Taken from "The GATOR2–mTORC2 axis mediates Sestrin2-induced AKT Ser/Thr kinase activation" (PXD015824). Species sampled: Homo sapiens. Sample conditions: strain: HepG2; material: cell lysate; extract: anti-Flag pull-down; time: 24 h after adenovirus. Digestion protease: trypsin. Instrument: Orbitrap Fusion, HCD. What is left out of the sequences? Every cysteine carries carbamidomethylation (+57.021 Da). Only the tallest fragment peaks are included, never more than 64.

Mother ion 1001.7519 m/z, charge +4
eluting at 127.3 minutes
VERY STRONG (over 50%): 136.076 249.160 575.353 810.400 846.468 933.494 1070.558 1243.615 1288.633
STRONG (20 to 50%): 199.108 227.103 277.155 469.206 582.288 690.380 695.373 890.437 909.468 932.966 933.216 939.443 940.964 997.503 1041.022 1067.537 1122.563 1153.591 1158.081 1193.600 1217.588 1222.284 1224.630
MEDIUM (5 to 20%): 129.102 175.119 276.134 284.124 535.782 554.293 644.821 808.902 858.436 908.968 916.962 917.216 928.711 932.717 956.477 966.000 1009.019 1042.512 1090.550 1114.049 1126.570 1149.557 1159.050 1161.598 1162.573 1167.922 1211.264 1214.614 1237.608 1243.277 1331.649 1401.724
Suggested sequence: LYPEGGQLLDEKFQAAYSLTYNTIAM[+15.9949]HSGVDTSVLR
Confidence: secure
Modifications: oxidation on M26 | Molecular formula: C178H275N45O58S | Calculated mass: 4002.9673 Da | Bonds covered: 20 of 35 | From protein: Sestrin-2 (SESN2, P58004) | Order not shown by the fragments: L1-Y2, P3-E4, G5-L8, L9-Q14, N22-T23, G29-V30, T32-L35
Peak identities: 175.12 = y1 | 575.35 = y5 | 690.38 = y6 | 846.47 = y8 | 933.49 = y9 | 1070.56 = y10 | 535.78 = y10++ | 1217.59 = y11 | 1288.63 = y12 | 644.82 = y12++ | 1401.72 = y13 | 808.90 = y15++ | 890.44 = y16++ | 940.96 = y17++ | 997.50 = y18++ | 1041.02 = y19++ | 1122.56 = y20++ | 1158.08 = y21++ | 1193.60 = y22++ | 1167.92 = y32+++ | 1243.28 = y34+++ | 932.72 = y34++++ | 277.16 = b2 | 858.44 = b8 | 1153.59 = y11-CH4SO | 1224.63 = y12-CH4SO | 908.97 = y17-CH4SO++ | 1009.02 = y19-CH4SO++ | 1090.55 = y20-CH4SO++ | 1114.05 = y20-NH3++ | 1149.56 = y21-NH3++ | 1161.60 = y22-CH4SO++ | 249.16 = a2 | 199.11 = internal PE-CO | 227.10 = internal PE | 276.13 = internal FQ | 284.12 = internal PEG | 469.21 = internal PEGGQ | 582.29 = internal PEGGQL | 136.08 = imm. Y | 909.47 = y17-CH4SO++ isotope | 932.97 = y34++++ isotope | 933.22 = y34++++ 2nd isotope | 1243.62 = y34+++ isotope